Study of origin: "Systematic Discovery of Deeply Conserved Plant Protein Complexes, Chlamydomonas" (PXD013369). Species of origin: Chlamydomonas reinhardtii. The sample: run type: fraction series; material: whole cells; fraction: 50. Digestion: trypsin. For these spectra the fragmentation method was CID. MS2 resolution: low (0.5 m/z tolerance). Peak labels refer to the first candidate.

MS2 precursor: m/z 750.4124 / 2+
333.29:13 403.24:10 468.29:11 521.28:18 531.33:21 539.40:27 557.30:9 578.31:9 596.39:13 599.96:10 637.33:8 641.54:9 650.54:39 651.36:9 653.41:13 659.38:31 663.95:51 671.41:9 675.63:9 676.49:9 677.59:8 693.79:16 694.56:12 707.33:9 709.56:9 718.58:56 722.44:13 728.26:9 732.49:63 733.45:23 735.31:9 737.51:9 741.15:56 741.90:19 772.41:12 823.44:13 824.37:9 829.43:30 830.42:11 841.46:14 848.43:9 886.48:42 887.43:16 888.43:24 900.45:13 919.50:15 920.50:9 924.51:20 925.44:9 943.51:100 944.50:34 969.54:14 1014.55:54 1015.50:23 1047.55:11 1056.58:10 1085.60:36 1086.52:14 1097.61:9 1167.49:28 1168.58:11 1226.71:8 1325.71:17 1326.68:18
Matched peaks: y3 at 403.24, y4 at 531.33, y5 at 659.38, y6 at 772.41, y7 at 829.43, y8 at 886.48, y9 at 943.51, y10 at 1014.55, y11 at 1085.60, y12(2+) at 599.96, y13(2+) at 650.54, b6 at 557.30, b8 at 671.41, b9 at 728.26, b10 at 841.46, b11 at 969.54, b12 at 1097.61, b13 at 1226.71, b14 at 1325.71, b5-18 at 468.29, b6-18 at 539.40, b7-18 at 596.39, b8-18 at 653.41, b10-18 at 823.44, parent-18(2+) at 741.15, y7 iso1 at 830.42, y8 iso1 at 887.43, y9 iso1 at 944.50, y10 iso1 at 1015.50, y11 iso1 at 1086.52, b14 iso1 at 1326.68
Hits:
- TVTIAAGGGLQQEVR (0.99)
Modified residues: none | Calculated mass: 1498.8104 Da | Precursor error: -0.1 ppm | Intensity explained: 57% | Cleavages seen: 13 of 14 | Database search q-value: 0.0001 | Source protein: Alpha-2-macroglobulin domain-containing protein (CHLRE_16g677205v5, A0A2K3CVV5) | Location: 1613-1627 | Species: Chlamydomonas reinhardtii | Residues whose order the peaks leave open: T1-V2